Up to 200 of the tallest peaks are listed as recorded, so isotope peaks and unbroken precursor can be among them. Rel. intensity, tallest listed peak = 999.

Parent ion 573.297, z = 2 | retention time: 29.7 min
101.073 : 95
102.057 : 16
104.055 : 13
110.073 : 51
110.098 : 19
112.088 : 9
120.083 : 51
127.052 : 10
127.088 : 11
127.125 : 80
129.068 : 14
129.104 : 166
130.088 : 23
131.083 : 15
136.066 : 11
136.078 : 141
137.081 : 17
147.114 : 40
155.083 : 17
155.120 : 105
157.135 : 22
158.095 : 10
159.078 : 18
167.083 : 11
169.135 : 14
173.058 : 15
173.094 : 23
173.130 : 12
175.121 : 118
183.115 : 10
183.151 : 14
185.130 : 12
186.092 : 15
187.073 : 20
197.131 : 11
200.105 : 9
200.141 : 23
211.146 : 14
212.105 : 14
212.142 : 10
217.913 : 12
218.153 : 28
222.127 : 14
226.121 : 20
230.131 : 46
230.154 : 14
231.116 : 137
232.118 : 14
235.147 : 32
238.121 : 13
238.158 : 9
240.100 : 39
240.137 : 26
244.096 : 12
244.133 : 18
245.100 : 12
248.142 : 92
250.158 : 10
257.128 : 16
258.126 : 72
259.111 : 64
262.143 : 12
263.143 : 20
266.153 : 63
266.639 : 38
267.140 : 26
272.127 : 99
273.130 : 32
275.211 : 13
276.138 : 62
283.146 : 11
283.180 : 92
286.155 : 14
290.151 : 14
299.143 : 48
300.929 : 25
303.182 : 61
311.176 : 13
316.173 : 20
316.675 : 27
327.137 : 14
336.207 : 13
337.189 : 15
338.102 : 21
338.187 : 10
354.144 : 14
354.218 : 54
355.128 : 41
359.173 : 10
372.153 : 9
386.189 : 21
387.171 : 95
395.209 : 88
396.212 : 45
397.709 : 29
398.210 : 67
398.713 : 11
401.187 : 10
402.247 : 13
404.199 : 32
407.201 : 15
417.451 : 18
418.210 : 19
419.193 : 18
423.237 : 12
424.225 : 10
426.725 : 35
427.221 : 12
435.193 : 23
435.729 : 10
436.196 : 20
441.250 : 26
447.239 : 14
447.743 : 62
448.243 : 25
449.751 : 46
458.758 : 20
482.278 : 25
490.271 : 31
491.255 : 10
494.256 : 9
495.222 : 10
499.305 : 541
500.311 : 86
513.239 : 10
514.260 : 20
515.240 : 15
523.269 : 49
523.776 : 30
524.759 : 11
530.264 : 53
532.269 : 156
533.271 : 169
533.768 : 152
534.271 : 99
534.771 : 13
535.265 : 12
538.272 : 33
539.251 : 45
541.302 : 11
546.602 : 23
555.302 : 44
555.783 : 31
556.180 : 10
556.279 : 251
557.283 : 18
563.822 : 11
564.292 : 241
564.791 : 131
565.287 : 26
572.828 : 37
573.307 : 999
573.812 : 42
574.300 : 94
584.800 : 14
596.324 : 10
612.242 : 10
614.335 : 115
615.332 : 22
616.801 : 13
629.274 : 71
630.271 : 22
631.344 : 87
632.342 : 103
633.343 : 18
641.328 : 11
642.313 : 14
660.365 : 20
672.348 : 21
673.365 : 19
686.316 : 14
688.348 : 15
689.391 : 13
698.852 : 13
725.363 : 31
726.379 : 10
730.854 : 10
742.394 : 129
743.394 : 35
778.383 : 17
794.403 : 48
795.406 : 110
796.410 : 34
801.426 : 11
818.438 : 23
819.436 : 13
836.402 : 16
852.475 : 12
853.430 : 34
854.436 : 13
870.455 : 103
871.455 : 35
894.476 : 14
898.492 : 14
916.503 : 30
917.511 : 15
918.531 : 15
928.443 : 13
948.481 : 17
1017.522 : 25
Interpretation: QFQQDPVQR (confident)
PTMs: none
Formula: C49H76N16O16
Cleavages seen: 8 of 8
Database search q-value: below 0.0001
Protein match: Accessory secretory protein Asp4 (C122C_1332, A0ABM9V613)
Taxon: Leuconostoc gasicomitatum
Neutral mass: 1144.579 Da
Identified fragments:
| m/z | ion |
|---|---|
| 101.073 | a1 |
| 112.088 | Imm-R-NH3 |
| 120.083 | Imm-F |
| 158.095 | y1-NH3 |
| 175.121 | y1 |
| 248.142 | a2 |
| 250.158 | y4²⁺ |
| 258.126 | b2-H2O |
| 259.111 | b2-NH3 |
| 276.138 | b2 |
| 286.155 | y2-NH3 |
| 303.182 | y2 |
| 386.189 | b3-H2O |
| 387.171 | b3-NH3 |
| 402.247 | y3 |
| 404.199 | b3 |
| 426.725 | y7-H2O²⁺ |
| 427.221 | y7-NH3²⁺ |
| 435.729 | y7²⁺ |
| 482.278 | y4-NH3 |
| 499.305 | y4 |
| 500.311 | y4 iso1 |
| 564.292 | p-H2O²⁺ |
| 564.791 | p-H2O²⁺ iso1 |
| 565.287 | p-H2O²⁺ iso2 |
| 596.324 | y5-H2O |
| 614.335 | y5 |
| 629.274 | b5-H2O |
| 725.363 | y6-NH3 |
| 742.394 | y6 |
| 743.394 | y6 iso1 |
| 853.430 | y7-NH3 |
| 854.436 | y7-NH3 iso1 |
| 870.455 | y7 |
| 871.455 | y7 iso1 |
| 1017.522 | y8 |

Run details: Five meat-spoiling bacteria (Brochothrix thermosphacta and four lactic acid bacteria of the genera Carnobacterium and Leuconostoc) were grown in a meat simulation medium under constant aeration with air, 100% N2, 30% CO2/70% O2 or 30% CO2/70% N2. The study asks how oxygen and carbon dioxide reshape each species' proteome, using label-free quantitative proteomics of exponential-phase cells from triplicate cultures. Experimental condition: material: bacterial cells; medium: meat simulation medium; time: exponential growth phase. Proteolysis: trypsin. Fragmentation by HCD; spectra measured on Q Exactive HF-X.